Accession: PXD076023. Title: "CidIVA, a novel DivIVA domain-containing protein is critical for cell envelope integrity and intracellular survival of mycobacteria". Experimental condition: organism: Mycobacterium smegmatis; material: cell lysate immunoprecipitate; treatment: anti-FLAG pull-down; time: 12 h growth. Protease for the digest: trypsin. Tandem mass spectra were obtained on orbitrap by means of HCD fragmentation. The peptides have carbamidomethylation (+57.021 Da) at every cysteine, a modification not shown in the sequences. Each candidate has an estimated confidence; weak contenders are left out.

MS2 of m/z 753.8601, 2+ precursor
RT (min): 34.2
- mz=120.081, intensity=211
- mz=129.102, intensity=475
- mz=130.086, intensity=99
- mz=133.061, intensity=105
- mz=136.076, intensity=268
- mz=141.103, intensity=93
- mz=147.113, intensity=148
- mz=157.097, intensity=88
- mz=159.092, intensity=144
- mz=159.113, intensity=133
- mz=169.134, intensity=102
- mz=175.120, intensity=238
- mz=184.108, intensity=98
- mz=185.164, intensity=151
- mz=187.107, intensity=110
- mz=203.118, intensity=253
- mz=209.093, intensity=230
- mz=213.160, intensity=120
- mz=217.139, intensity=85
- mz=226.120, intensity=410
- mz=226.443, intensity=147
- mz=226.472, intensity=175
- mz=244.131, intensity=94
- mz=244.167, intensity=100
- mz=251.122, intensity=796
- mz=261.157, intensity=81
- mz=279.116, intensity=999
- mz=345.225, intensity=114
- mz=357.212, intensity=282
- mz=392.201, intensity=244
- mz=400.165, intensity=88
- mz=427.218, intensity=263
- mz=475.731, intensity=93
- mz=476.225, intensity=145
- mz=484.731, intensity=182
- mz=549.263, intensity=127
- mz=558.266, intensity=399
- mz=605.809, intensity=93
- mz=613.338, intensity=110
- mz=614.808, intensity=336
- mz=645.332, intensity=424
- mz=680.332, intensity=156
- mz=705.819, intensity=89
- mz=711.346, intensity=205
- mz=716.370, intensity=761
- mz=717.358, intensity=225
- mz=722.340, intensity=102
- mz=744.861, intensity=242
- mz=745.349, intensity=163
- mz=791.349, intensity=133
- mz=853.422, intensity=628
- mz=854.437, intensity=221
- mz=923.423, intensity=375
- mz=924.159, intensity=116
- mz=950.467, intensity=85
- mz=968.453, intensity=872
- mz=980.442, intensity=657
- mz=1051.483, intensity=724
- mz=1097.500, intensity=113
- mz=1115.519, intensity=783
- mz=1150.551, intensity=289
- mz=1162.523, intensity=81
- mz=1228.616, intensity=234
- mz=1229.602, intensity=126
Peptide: FMIFDHAGNEVAR, 99%
Chemical formula: C67H99N19O19S | Intensity explained: 52% | Bond coverage: 9 of 12 | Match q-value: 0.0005 | Order taken from the database: G8-E10, V11-A12
Peaks accounted for:
immonium F: 120.08
y1: 175.12
a2: 251.12
b2: 279.12
y3: 345.23
b3: 392.20
int(FDH): 400.17
y8(2+): 427.22
y9-H2O(2+): 475.73
y9(2+): 484.73
y10-H2O(2+): 549.26
y10(2+): 558.27
y11(2+): 614.81
y6: 645.33
y12(2+): 680.33
y7: 716.37
precursor-H2O(2+): 744.86
precursor-NH3(2+): 745.35
b6: 791.35
y8: 853.42
y9: 968.45
y10: 1115.52
y11: 1228.62
Probably mixed in: GSVLVAGPDFGTGSSR, charge 2, m/z 753.88; its peaks: b3 244.13, b4 357.21, y7 711.35, y9 923.42, y10 980.44, y11 1051.48, y12 1150.55